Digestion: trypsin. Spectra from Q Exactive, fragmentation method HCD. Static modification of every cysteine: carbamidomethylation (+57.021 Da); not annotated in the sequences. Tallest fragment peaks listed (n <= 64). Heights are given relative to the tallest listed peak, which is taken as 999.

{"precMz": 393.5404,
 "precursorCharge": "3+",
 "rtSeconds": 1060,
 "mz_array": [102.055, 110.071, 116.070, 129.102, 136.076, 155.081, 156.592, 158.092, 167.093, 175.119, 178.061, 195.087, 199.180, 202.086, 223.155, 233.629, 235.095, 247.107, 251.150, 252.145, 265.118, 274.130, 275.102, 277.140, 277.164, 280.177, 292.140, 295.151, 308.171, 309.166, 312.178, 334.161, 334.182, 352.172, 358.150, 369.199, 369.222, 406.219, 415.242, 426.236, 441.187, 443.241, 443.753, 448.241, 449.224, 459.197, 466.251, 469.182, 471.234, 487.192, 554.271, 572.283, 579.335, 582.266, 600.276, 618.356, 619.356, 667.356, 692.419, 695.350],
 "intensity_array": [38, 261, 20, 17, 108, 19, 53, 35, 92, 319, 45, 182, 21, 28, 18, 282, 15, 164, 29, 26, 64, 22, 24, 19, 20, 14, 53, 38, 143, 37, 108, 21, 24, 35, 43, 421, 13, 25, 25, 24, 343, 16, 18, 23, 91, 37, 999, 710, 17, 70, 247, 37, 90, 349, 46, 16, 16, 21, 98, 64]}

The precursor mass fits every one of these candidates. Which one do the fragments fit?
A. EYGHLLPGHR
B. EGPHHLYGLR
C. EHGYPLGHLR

Answer: A, EYGHLLPGHR.

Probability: 99%
Annotation: a1 at 102.055, H immonium at 110.071, Y immonium at 136.076, internal PG at 155.081, y2^2+ at 156.592, y1-17 at 158.092, internal GH-28 at 167.093, y1 at 175.119, internal GH at 195.087, internal HL-28 at 223.155, y4^2+ at 233.629, b4-18^2+ at 235.095, internal HL at 251.150, a2 at 265.118, b2-18 at 275.102, y7^3+ at 277.164, internal PGH at 292.140, y2-17 at 295.151, internal GHL at 308.171, y2 at 312.178, y3-17 at 352.172, internal YGH at 358.150, y3 at 369.199, y7^2+ at 415.242, y8^2+ at 443.753, y4-18 at 448.241, y4-17 at 449.224, a4 at 459.197, y4 at 466.251, b4-18 at 469.182, internal YGHL at 471.234, b4 at 487.192, a5 at 572.283, y5 at 579.335, b5-18 at 582.266, b5 at 600.276, y6 at 692.419, b6-18 at 695.350